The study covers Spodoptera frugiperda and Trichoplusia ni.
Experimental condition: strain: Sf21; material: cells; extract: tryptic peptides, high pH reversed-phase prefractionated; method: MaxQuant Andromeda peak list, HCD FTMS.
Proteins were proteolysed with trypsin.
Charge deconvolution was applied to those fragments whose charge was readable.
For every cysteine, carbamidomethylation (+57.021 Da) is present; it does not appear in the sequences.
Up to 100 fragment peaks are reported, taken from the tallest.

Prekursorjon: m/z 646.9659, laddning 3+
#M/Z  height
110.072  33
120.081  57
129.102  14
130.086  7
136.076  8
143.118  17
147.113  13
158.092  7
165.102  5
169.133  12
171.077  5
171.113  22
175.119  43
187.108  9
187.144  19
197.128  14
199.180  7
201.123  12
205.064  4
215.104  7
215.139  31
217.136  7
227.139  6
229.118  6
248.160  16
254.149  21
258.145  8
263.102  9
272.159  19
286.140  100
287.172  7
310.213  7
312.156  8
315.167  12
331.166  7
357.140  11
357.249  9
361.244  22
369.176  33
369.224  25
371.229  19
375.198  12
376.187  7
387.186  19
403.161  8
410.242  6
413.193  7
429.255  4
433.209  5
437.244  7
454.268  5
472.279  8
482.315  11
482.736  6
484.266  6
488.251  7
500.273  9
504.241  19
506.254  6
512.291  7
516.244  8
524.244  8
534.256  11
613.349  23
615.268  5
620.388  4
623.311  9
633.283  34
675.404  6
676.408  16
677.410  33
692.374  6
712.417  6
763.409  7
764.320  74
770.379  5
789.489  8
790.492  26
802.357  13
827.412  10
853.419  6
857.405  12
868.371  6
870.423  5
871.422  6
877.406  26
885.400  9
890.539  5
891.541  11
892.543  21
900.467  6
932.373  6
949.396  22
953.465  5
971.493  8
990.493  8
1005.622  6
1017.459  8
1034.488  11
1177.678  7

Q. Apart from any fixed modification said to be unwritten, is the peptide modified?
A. Yes, list oxidation on M8.

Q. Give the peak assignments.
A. y_1 +R 175.12; y_3 +AE 375.20; y_4 +E 504.24; y_5 +E 633.28; y_6 +M 764.32; y_7 +L 877.41; y_8 +L 990.49; b_3 +FQH 413.19; b_7 802.36; b_8 +M(ox) 949.40; y_1-NH3 158.09; y_5-H2O 615.27; b_8-CH4SO 885.40; b_8-NH3 932.37; immonium H 110.07; immonium F 120.08

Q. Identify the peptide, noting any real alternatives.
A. FQHQGFGM(ox)LLMEEAER [very high]

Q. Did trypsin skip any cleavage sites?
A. No missed cleavages.

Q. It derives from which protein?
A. Elongator complex protein 3 (SFRICE_002832, A0A2H1VER6, Spodoptera frugiperda), residues 500 to 515; number of other genes with the same peptide: 2.

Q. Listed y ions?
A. y1, y3, y4, y5, y6, y7 and y8.